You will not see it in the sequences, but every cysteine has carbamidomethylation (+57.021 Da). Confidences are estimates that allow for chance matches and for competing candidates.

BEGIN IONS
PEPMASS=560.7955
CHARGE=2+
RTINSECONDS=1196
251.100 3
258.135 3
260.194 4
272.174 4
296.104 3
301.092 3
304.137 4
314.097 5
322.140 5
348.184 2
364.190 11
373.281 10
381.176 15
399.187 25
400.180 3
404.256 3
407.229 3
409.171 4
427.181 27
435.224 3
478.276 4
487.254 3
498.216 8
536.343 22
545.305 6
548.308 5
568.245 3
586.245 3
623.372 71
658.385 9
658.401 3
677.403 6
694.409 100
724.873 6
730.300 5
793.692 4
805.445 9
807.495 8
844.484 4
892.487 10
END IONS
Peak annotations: {"y(2) +LK": 260.194, "y(3) +I": 373.281, "y(4) +Y": 536.343, "y(5) +S": 623.372, "y(6) +A": 694.409, "y(7) +L": 807.495, "y(7)^2": 404.256, "b(3) +[Glu->pyro-Glu]-EDS": 314.097, "b(4) +L": 427.181, "b(5) +A": 498.216, "b(4)-18": 409.171, "b(7)-18": 730.300, "a(4)": 399.187, "int SY": 251.100, "int ASY": 322.140, "int LASY": 435.224}
Peptide call: [Glu->pyro-Glu]-EDSLASYILK 65%; else [Glu->pyro-Glu]-EDSLASYLLK 5%
Leucine and isoleucine cannot be told apart here.

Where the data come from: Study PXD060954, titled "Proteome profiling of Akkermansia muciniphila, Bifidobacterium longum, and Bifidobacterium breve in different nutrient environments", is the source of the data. Source species: Akkermansia muciniphila ATCC BAA-835. Conditions of this sample: strain: ATCC BAA-835; treatment: monoculture; medium: BHI base medium; material: cell pellet; time: 24 h. enzyme=trypsin. The data come from timsTOF Pro.